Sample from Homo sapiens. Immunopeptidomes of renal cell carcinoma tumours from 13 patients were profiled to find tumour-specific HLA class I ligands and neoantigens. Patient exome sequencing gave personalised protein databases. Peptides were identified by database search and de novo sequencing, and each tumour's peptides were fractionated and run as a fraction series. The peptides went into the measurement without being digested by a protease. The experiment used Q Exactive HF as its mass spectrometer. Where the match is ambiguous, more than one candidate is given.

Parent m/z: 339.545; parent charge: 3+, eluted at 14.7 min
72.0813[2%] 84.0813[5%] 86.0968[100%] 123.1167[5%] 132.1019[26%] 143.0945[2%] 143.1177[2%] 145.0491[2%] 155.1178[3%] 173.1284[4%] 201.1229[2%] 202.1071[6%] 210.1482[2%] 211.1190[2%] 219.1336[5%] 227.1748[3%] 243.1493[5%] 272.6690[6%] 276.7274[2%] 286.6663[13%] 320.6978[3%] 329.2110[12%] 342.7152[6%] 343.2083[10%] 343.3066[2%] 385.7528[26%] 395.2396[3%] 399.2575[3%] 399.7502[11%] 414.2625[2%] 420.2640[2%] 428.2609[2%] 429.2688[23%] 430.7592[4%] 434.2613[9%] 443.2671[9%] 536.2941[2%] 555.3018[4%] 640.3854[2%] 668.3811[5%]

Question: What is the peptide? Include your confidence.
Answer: ARTRSILSL
ID confidence: very high, 99%

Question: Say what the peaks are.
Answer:
86.0968	Imm-L/I
132.1019	y1
201.1229	y2-H2O
211.1190	b2-NH3
219.1336	y2
227.1748	IL internal
243.1493	b4++
286.6663	b5++
343.2083	b6++
399.7502	b7++
434.2613	b8-H2O++
443.2671	b8++
555.3018	b5-NH3
668.3811	b6-NH3

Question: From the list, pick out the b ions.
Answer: b4, b5, b6, b7 and b8.

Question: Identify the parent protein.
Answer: Target of EGR1 protein 1 (TOE1, Q96GM8), residues 92 to 100.